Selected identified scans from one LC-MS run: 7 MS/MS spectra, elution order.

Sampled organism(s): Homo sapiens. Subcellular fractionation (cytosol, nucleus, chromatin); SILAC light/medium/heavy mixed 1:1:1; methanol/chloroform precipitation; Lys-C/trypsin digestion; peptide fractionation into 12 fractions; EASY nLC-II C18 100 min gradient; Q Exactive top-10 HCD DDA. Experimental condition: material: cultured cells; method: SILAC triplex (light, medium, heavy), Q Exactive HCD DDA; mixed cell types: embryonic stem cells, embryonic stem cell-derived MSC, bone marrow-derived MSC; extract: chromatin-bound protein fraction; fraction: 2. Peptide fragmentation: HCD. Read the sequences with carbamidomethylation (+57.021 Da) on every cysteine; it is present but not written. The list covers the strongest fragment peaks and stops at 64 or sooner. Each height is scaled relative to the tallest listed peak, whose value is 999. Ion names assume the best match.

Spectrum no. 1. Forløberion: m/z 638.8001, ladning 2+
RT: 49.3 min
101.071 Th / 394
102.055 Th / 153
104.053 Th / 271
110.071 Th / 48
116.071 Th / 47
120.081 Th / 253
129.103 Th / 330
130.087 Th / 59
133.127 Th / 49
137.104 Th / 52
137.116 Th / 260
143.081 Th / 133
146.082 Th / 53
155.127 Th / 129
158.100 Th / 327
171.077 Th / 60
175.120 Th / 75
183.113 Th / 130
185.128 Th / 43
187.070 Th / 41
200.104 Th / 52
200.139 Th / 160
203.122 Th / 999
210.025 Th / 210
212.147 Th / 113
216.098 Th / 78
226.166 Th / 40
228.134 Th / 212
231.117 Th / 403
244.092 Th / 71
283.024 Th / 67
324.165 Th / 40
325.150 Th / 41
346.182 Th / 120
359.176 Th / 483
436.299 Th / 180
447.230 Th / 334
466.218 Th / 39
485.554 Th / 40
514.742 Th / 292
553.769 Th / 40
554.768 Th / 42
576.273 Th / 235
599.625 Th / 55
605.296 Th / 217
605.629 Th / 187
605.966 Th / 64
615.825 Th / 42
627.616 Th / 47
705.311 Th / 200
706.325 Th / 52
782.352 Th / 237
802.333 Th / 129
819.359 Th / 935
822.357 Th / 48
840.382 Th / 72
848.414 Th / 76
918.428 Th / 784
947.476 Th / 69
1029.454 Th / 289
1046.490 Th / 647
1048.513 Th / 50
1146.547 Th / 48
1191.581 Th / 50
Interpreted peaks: 175.12: y1 +R | 346.18: y3 +GN | 447.23: y4 +T | 576.27: y5 +E | 705.31: y6 +E | 819.36: y7 +N | 918.43: y8 +V | 1046.49: y9 +Q | 231.12: b2 +MV | 359.18: b3 +Q | 802.33: y7-NH3 | 1029.45: y9-NH3 | 514.74: y9-H2O^2 | 203.12: a2 | 200.14: int VQ-CO | 216.10: int NE-CO | 228.13: int VQ | 244.09: int NE | 101.07: imm(Q) | 102.06: imm(E) | 104.05: imm(M)
Peptide: MVQVNEETGNR
Confidence: 99%
Also possible: none found
Molecular formula: C50H85N17O20S
Precursor error: -1.6 ppm
Cleavages seen: 8 of 10

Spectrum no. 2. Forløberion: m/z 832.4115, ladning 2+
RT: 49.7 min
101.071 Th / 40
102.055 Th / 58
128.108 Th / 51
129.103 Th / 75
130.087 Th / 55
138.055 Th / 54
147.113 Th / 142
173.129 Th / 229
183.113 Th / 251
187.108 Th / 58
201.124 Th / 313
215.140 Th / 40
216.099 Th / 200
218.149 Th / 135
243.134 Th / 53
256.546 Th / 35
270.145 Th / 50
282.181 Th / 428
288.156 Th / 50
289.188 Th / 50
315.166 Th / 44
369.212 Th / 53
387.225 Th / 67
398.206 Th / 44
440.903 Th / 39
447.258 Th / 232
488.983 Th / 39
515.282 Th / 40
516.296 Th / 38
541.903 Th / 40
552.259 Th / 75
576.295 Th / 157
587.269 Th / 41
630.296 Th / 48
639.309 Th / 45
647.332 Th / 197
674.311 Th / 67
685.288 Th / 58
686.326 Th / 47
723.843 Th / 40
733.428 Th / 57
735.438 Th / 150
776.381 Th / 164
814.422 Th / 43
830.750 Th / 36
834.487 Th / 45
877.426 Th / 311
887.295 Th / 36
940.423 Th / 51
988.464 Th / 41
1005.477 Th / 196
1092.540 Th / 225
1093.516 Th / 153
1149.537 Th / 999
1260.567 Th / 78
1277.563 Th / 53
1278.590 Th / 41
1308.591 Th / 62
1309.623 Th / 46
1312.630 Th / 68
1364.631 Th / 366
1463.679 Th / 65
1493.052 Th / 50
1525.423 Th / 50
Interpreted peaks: 147.11: y1 +K | 218.15: y2 +A | 289.19: y3 +A | 447.26: y5 +SA | 576.30: y6 +E | 647.33: y7 +A | 776.38: y8 +E | 877.43: y9 +T | 1005.48: y10 +Q | 1149.54: y12 +GS | 639.31: y13^2 +Q | 1364.63: y14 +S | 1463.68: y15 +V | 201.12: b2 +VT | 387.23: b4 +VS | 515.28: b5 +Q | 129.10: y1-H2O | 130.09: y1-NH3 | 988.46: y10-NH3 | 1260.57: y13-NH3 | 630.30: y13-H2O^2 | 674.31: y14-NH3^2 | 723.84: y15-NH3^2 | 183.11: b2-H2O | 282.18: b3-H2O | 369.21: b4-H2O | 173.13: a2 | 187.11: int VS | 216.10: int SQ | 270.15: int TVS-H2O | 288.16: int TVS | 315.17: int VSQ | 101.07: imm(Q) | 102.06: imm(E)
Peptide: VTVSQGSQTEAESAAAK
Confidence: 99%
Also possible: none found
Molecular formula: C67H114N20O29
Precursor error: +1.4 ppm
Cleavages seen: 13 of 16

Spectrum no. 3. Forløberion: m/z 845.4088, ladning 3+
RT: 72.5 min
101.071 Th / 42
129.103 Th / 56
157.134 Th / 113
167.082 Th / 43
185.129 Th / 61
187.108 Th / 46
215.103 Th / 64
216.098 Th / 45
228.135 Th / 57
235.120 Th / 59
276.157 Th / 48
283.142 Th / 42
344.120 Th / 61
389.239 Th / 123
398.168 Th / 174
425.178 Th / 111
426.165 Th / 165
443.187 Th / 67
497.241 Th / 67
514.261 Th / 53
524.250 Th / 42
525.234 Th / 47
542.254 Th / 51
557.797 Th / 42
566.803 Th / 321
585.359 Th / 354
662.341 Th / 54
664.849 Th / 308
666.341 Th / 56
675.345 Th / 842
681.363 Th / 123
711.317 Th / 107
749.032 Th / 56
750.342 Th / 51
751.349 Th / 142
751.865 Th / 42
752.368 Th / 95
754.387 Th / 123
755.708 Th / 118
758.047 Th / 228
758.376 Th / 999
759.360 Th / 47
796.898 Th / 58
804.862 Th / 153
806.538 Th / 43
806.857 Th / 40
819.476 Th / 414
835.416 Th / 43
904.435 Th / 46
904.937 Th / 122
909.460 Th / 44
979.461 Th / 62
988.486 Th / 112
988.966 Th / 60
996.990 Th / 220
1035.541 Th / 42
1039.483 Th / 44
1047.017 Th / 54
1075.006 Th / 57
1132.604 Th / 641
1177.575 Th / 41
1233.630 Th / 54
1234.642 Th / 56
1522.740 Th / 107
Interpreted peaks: 276.16: y2 +EK | 389.24: y3 +L | 585.36: y5 +PV | 819.48: y7 +PH | 1035.54: y9 +SE | 1132.60: y10 +P | 566.80: y10^2 | 1233.63: y11 +T | 796.90: y16^2 | 904.44: y18^2 +SQ | 996.99: y20^2 +GQ | 215.10: b2 +VD | 443.19: b5 +GNG | 542.25: b6 +V | 129.10: y1-H2O | 557.80: y10-H2O^2 | 752.37: y15-H2O^2 | 988.49: y20-NH3^2 | 425.18: b5-H2O | 426.17: b5-NH3 | 524.25: b6-H2O | 525.23: b6-NH3 | 187.11: a2 | 514.26: a6 | 216.10: int AGS | 344.12: int DGNG | 101.07: imm(Q) | 1234.64: y11 M+1
Peptide: VDGNGVGQSQAGSGSTPSEPHPVLEK
Confidence: 90%
Also possible: none found
Molecular formula: C105H168N32O41
Precursor error: +0.0 ppm
Cleavages seen: 12 of 25

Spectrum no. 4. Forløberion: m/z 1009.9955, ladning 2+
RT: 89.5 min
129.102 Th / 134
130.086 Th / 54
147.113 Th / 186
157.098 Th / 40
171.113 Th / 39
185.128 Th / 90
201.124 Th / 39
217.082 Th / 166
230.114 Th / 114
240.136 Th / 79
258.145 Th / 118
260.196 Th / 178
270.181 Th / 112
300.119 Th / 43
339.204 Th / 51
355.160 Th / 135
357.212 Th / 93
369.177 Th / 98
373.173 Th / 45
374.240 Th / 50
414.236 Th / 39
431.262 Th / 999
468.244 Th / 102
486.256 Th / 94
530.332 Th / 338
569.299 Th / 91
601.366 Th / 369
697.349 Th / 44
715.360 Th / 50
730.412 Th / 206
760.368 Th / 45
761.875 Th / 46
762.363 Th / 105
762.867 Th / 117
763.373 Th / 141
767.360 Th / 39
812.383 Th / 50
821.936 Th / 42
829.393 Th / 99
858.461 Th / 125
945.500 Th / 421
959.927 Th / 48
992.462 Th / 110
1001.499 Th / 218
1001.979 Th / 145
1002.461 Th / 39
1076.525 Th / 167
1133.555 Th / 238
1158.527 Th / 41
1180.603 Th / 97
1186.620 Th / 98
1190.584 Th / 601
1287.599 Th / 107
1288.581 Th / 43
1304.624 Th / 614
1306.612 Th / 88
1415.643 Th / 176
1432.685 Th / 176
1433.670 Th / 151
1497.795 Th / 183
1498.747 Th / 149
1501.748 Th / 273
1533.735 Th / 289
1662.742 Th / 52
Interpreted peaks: 147.11: y1 +K | 260.20: y2 +I | 374.24: y3 +N | 431.26: y4 +G | 530.33: y5 +V | 601.37: y6 +A | 730.41: y7 +E | 858.46: y8 +Q | 945.50: y9 +S | 1076.53: y10 +M | 1133.56: y11 +G | 1190.58: y12 +G | 1304.62: y13 +N | 1432.69: y14 +Q | 1533.74: y15 +T | 767.36: y15^2 | 157.10: b2 +VG | 270.18: b3 +L | 357.21: b4 +S | 486.26: b5 +E | 715.36: b7 +TQ | 829.39: b8 +N | 130.09: y1-NH3 | 414.24: y4-NH3 | 1287.60: y13-NH3 | 1415.64: y14-NH3 | 339.20: b4-H2O | 468.24: b5-H2O | 569.30: b6-H2O | 697.35: b7-H2O | 812.38: b8-NH3 | 129.10: a2 | 171.11: int GL | 201.12: int LS | 217.08: int SE | 230.11: int TQ | 240.14: int GLS-H2O | 258.15: int GLS
Peptide: VGLSETQNGGMSQEAVGNIK
Confidence: 99%
Also possible: none found
Molecular formula: C82H139N25O32S
Precursor error: +1.3 ppm
Cleavages seen: 18 of 19

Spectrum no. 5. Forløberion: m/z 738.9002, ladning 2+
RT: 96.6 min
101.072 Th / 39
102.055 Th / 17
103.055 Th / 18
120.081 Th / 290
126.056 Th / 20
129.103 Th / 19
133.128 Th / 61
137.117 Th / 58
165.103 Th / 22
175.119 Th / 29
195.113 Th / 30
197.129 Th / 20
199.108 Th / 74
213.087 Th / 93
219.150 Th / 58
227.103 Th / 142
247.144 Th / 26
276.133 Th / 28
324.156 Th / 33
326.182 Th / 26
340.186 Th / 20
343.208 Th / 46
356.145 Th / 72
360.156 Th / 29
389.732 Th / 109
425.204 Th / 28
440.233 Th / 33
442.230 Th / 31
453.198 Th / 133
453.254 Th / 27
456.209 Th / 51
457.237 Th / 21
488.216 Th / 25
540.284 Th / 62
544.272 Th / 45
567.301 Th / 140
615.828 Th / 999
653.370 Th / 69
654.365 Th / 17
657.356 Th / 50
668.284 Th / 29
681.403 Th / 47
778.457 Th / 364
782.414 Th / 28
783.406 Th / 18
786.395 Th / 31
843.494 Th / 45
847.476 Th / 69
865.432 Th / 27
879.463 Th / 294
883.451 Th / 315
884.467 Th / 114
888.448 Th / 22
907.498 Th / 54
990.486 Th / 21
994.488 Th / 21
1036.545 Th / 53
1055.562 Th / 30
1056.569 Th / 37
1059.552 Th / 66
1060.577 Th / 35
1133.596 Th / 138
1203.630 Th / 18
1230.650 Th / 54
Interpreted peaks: 175.12: y1 +R | 343.21: y3 +PA | 681.40: y6 +PLQ | 778.46: y7 +P | 389.73: y7^2 | 907.50: y8 +E | 1036.55: y9 +E | 1133.60: y10 +P | 567.30: y10^2 | 1230.65: y11 +P | 615.83: y11^2 | 247.14: b2 +FV | 453.25: y4-H2O | 326.18: b3-H2O | 219.15: a2 | 195.11: int PP | 197.13: int VP | 199.11: int PE-CO | 227.10: int PE | 324.16: int PPE | 356.15: int PEE | 453.20: int PPEE | 101.07: imm(Q) | 102.06: imm(E) | 120.08: imm(F)
Peptide: FVPPEEPPLQPAR
Confidence: 99%
Also possible: none found
Molecular formula: C69H105N17O19
Precursor error: +5.8 ppm
Cleavages seen: 8 of 12

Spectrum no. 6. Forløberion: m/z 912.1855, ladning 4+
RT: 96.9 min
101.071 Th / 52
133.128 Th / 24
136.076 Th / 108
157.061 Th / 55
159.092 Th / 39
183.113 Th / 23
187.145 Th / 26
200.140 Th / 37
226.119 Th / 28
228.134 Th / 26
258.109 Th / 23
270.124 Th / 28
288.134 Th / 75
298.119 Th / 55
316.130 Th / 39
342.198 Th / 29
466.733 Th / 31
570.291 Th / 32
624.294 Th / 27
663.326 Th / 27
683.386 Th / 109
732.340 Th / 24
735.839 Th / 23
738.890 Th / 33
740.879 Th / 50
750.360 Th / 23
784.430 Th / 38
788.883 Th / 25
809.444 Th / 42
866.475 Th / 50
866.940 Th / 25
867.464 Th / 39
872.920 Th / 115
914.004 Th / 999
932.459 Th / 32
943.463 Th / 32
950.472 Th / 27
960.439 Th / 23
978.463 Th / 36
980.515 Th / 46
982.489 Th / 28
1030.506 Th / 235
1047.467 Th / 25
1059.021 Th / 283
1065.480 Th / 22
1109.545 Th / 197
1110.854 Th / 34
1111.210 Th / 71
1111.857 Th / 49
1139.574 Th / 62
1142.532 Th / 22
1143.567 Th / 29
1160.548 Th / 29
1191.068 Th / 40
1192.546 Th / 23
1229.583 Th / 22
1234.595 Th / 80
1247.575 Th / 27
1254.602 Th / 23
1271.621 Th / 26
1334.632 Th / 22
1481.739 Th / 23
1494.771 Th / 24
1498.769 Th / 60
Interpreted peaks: 683.39: y6 | 342.20: y6^2 | 784.43: y7 +T | 1139.57: y10 +PEE | 570.29: y10^2 | 788.88: y14^2 | 866.94: y15^2 +R | 1030.51: y18^2 +PTE | 1059.02: y19^2 +G | 1109.55: y20^2 +T | 1191.07: y21^2 +Y | 1234.60: y22^2 +S | 1334.63: y24^2 +SI | 316.13: b2 +EW | 1065.48: b9 | 298.12: b2-H2O | 960.44: b8-H2O | 1047.47: b9-H2O | 1160.55: b10-H2O | 1247.58: b11-H2O | 624.29: b11-H2O^2 | 288.13: a2 | 200.14: int VQ-CO | 226.12: int PQ | 228.13: int VQ | 663.33: int PQTHQA | 101.07: imm(Q) | 136.08: imm(Y) | 159.09: imm(W)
Peptide: EWPQTHQASISYTGPTERPPNEPEETPVQRPS
Confidence: 90%
Also possible: none found
Molecular formula: C158H237N45O55
Precursor error: -0.1 ppm
Cleavages seen: 13 of 31

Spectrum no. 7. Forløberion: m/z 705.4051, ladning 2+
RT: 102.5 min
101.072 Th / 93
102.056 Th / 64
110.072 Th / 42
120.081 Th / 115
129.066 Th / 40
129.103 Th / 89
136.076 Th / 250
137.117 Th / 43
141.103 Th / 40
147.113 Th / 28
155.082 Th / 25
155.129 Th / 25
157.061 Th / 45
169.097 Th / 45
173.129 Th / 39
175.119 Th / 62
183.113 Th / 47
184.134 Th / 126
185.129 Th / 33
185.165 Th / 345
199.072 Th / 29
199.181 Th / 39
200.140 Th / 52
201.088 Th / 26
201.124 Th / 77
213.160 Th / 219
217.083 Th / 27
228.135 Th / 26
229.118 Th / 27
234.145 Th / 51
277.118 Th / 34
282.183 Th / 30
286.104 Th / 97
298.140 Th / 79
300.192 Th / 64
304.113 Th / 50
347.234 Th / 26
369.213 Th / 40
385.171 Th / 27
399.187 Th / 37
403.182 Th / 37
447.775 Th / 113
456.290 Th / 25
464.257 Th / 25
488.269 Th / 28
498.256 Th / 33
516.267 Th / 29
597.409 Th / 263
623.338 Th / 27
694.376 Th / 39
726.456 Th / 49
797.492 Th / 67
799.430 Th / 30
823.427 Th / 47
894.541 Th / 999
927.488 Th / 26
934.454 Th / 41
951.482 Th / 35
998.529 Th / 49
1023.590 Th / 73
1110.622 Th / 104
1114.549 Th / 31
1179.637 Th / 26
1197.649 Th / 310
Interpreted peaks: 175.12: y1 +R | 597.41: y5 | 726.46: y6 +E | 797.49: y7 +A | 894.54: y8 +P | 447.78: y8^2 | 1023.59: y9 +E | 1110.62: y10 +S | 1197.65: y11 +S | 213.16: b2 +VL | 300.19: b3 +S | 516.27: b5 +SE | 1179.64: y11-H2O | 282.18: b3-H2O | 369.21: b4-H2O | 498.26: b5-H2O | 185.17: a2 | 488.27: a5 | 141.10: int PA-CO | 169.10: int PA | 173.13: int LS-CO | 183.11: int LS-H2O | 199.07: int SE-H2O | 201.09: int AE | 201.12: int LS | 217.08: int SE | 286.10: int SSE-H2O | 298.14: int EPA | 304.11: int SSE | 385.17: int SEPA | 102.06: imm(E)
Peptide: VLSSEPAEPLLVR
Confidence: 99%
Also possible: none found
Molecular formula: C63H108N16O20
Precursor error: +2.2 ppm
Cleavages seen: 8 of 12